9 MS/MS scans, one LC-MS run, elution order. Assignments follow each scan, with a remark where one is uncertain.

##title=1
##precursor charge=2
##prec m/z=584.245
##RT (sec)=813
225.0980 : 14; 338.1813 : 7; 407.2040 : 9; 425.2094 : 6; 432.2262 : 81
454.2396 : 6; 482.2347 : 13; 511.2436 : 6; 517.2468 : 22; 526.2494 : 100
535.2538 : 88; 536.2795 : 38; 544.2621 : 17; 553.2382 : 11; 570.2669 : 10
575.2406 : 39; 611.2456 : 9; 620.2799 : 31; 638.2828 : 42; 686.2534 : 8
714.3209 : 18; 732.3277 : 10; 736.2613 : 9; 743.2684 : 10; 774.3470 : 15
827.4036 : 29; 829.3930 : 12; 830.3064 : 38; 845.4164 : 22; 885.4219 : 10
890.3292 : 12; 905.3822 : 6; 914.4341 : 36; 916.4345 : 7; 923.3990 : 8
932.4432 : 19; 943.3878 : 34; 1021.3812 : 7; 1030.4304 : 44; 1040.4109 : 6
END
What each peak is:
mz,ion
432.23,y4
686.25,y6
743.27,y7
830.31,y8
943.39,y9
1030.43,y10
225.10,b2
338.18,b3
425.21,b4
482.23,b5
736.26,b7
890.33,b9
1021.38,b10
732.33,y8-H3PO4
845.42,y9-H3PO4
932.44,y10-H3PO4
407.20,b4-H2O
638.28,b7-H3PO4
923.40,b10-H3PO4
454.24,a5
535.25,parent-H3PO4^2+
575.24,parent-H2O^2+
Possible identities: {"HSLSGSS(+79.97)PGMK": 0.80, "HSLSGS(+79.97)SPGMK": 0.20}
The fragments leave the site open.

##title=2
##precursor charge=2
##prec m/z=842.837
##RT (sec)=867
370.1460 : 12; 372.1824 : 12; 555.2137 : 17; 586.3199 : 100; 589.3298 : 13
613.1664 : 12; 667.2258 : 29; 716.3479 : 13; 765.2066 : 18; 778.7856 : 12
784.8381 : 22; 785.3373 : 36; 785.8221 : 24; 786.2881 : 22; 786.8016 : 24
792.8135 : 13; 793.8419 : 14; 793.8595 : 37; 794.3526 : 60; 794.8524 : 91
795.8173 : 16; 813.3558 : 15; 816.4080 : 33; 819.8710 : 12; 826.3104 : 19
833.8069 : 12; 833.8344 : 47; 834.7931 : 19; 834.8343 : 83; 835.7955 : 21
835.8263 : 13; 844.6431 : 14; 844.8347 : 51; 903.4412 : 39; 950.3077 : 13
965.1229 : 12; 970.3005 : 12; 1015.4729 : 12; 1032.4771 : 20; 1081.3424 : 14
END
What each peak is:
mz,ion
586.32,y5
816.41,y7
903.44,y8
1032.48,y9
970.30,b9
372.18,y3-H2O
1015.47,y9-NH3
555.21,b6-H3PO4
765.21,b7-NH3
1081.34,b10-H2O
793.84,parent-H3PO4^2+
833.83,parent-H2O^2+
Possible identities: {"QS(+79.97)GDGQESTEPVENK": 0.90}
Chemical formula: C63H102N19O33P
Order not fixed by the main ion series: Q1-Q6, P11-K15

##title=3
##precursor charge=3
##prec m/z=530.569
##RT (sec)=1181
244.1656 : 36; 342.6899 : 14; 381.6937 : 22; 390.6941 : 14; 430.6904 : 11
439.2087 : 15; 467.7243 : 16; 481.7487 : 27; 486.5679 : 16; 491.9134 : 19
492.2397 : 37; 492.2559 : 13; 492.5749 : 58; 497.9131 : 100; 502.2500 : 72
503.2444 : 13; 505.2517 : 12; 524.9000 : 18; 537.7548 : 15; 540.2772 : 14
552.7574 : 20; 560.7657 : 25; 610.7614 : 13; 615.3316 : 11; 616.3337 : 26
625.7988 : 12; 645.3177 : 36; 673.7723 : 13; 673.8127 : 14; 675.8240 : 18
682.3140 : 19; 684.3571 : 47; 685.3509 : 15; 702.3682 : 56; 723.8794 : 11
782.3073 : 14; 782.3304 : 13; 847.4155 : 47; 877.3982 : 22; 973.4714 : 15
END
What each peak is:
mz,ion
244.17,y2
502.25,y4
615.33,y5
782.33,y6
645.32,b6
673.77,b11^2+
684.36,y6-H3PO4
847.42,y7-H3PO4
467.72,y8-H3PO4^2+
560.77,y10-H3PO4^2+
682.31,y12-H3PO4^2+
540.28,b5-H2O
877.40,b8-H3PO4
439.21,b8-H3PO4^2+
497.91,parent-H3PO4^3+
524.90,parent-NH3^3+
Possible identities: {"KKDEGSYS(+79.97)LEEPK": 0.70, "KKDEGS(+79.97)YSLEEPK": 0.25}
The fragments leave the site open.

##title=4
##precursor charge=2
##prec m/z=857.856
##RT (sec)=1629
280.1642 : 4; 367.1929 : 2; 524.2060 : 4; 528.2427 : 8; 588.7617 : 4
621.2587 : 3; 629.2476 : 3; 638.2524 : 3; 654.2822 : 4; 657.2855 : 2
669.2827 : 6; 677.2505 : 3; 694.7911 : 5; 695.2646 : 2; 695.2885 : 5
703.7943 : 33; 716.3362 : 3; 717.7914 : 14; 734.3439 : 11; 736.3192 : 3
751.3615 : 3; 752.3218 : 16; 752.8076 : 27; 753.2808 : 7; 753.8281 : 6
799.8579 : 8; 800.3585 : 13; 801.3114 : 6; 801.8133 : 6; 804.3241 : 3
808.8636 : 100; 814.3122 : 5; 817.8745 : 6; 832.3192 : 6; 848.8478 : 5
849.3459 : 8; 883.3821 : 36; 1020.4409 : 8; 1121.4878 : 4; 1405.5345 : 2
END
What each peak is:
mz,ion
528.24,y4
657.29,y5
883.38,y7
1020.44,y8
1121.49,y9
669.28,y11^2+
801.31,y13^2+
695.26,b6
832.32,b7
1405.53,b12
703.79,y12-H3PO4^2+
752.32,y13-H3PO4^2+
280.16,b3-H3PO4
367.19,b4-H3PO4
677.25,b6-H2O
734.34,b7-H3PO4
814.31,b7-H2O
588.76,b11-H3PO4^2+
654.28,b12-H3PO4^2+
804.32,a7
808.86,parent-H3PO4^2+
848.85,parent-H2O^2+
849.35,parent-NH3^2+
801.81,y13^2+ M+1
Possible identities: {"LPS(+79.97)SETHPEESMYK": 0.95}
Chemical formula: C70H108N17O29PS
Order not fixed by the main ion series: P2-S3, S4-E5, P8-E9, S11-M12, Y13-K14

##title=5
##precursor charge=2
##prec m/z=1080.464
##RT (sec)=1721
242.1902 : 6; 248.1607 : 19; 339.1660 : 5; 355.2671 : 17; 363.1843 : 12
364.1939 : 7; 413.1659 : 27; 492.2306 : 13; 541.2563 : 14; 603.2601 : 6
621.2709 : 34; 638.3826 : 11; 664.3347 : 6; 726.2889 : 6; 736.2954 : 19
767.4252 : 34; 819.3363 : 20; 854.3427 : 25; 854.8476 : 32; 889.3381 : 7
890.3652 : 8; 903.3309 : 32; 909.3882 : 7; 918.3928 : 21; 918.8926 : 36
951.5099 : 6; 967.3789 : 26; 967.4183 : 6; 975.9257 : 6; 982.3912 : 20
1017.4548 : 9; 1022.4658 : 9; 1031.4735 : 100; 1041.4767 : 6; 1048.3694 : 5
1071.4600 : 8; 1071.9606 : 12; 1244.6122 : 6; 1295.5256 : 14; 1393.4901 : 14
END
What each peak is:
mz,ion
248.16,y2
363.18,y3
492.23,y4
621.27,y5
736.30,y6
1393.49,y11
903.33,y15^2+
967.38,y16^2+
355.27,b3
638.38,b6
767.43,b7
951.51,b9
603.26,y5-H2O
819.34,y7-H3PO4
982.39,y8-H3PO4
1295.53,y11-H3PO4
854.34,y15-H3PO4^2+
918.39,y16-H3PO4^2+
890.37,b15-H2O^2+
1031.47,parent-H3PO4^2+
1071.46,parent-H2O^2+
1071.96,parent-NH3^2+
413.17,internal PGEE
854.85,y15-H3PO4^2+ M+1
918.89,y16-H3PO4^2+ M+1
Possible identities: {"LLKPGEEPSEYT(+79.97)DEEDTK": 0.98}
Chemical formula: C89H139N20O40P
Order not fixed by the main ion series: P4-E6, P8-S9, E10-T12, T17-K18

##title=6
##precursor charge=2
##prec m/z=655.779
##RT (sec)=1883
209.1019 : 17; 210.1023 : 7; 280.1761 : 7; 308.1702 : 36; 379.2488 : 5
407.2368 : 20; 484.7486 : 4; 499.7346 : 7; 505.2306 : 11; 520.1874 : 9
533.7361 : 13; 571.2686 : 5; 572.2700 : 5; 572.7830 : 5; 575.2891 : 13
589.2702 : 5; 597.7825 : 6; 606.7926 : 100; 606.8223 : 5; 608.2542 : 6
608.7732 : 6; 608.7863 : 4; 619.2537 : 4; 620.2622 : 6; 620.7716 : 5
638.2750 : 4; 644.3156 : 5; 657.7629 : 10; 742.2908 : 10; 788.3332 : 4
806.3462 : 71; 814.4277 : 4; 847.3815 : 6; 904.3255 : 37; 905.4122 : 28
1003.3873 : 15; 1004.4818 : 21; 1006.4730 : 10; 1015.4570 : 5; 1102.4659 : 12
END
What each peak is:
mz,ion
904.33,y7
1003.39,y8
1102.47,y9
620.26,y10^2+
209.10,b2
308.17,b3
407.24,b4
806.35,y7-H3PO4
905.41,y8-H3PO4
1004.48,y9-H3PO4
571.27,y10-H3PO4^2+
533.74,b10-H3PO4^2+
280.18,a3
606.79,parent-H3PO4^2+
520.19,internal PC(+57.02)FD
Possible identities: {"AHVVPC(+57.02)FDAS(+79.97)K": 0.99}
Chemical formula: C54H84N15O19PS
Order not fixed by the main ion series: P5-K11

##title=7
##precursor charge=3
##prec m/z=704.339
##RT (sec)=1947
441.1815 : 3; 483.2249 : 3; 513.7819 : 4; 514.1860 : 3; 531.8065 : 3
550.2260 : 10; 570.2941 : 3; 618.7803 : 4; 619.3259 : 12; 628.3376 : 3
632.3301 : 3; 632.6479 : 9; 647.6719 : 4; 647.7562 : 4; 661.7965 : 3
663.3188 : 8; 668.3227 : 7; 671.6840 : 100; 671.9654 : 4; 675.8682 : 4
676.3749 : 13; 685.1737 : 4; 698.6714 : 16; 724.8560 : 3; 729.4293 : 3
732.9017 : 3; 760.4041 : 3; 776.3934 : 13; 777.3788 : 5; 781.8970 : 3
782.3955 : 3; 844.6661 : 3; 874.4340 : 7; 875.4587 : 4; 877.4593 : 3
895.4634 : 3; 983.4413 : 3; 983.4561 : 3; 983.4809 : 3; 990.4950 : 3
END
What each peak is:
mz,ion
550.23,y5
663.32,y6
776.39,y7
875.46,y8
990.50,y9
618.78,b10^2+
668.32,b11^2+
724.86,b12^2+
874.43,b15^2+
895.46,b8-H3PO4
619.33,b11-H3PO4^2+
675.87,b12-H3PO4^2+
671.68,parent-H3PO4^3+
698.67,parent-NH3^3+
Possible identities: {"TDS(+79.97)RDKPLKDVIIADC(+57.02)GK": 0.60, "T(+79.97)DSRDKPLKDVIIADC(+57.02)GK": 0.25}
The fragments leave the site open.

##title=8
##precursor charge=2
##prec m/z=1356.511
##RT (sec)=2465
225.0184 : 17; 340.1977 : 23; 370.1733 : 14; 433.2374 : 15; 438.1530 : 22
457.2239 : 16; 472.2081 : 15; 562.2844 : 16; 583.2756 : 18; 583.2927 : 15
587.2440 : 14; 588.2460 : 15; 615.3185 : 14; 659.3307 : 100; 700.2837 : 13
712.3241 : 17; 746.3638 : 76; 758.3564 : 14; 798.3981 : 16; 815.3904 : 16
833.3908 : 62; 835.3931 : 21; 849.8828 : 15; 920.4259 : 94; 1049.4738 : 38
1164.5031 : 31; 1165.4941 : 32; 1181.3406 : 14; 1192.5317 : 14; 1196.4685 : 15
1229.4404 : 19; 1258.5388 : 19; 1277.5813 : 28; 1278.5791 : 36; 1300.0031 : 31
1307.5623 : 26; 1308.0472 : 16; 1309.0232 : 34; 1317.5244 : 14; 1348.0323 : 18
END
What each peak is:
mz,ion
433.24,y4
562.28,y5
659.33,y6
746.36,y7
833.39,y8
920.43,y9
1049.47,y10
1164.50,y11
1277.58,y12
815.39,y8-H2O
583.28,b6-H3PO4
712.32,b7-H3PO4
457.22,internal DDIL
1278.58,y12 M+1
Possible identities: {"GLNTS(+79.97)QES(+79.97)DDDILDESSSPEGTQK": 0.60, "GLNT(+79.97)SQES(+79.97)DDDILDESSSPEGTQK": 0.25}
The fragments leave the site open.

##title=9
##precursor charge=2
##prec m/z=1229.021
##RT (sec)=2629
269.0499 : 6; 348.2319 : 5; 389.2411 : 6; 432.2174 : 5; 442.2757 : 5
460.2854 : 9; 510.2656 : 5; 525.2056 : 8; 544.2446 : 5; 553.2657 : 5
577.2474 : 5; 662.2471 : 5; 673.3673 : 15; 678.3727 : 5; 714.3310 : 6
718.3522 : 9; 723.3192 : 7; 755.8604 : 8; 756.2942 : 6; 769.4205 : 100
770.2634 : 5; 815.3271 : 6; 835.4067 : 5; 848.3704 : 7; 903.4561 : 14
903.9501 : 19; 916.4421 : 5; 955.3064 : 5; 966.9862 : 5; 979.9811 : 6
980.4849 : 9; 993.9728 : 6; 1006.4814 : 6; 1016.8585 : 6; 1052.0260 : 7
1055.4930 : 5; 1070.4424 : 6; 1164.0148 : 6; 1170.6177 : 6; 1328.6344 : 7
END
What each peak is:
mz,ion
460.29,y4
769.42,y7
1328.63,y12
442.28,y4-H2O
903.46,y17-H3PO4^2+
553.27,b6-H3PO4
903.95,y17-H3PO4^2+ M+1
Possible identities: {"DVATS(+79.97)PIS(+79.97)PTENNTTPPDALTR": 0.35, "DVATS(+79.97)PISPTENNTT(+79.97)PPDALTR": 0.10}
The fragments leave the site open.

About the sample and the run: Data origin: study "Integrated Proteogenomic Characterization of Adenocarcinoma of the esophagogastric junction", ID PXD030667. The sample is from Homo sapiens. Proteogenomic study of adenocarcinoma of the esophagogastric junction (AEG), profiling the proteome and phosphoproteome of tumor tissues and paired normal adjacent tissues from 103 untreated patients. Tumor versus normal differences and proteomic subtypes of tumors were examined. Proteolysis: trypsin. The mass spectrometer was autoflex.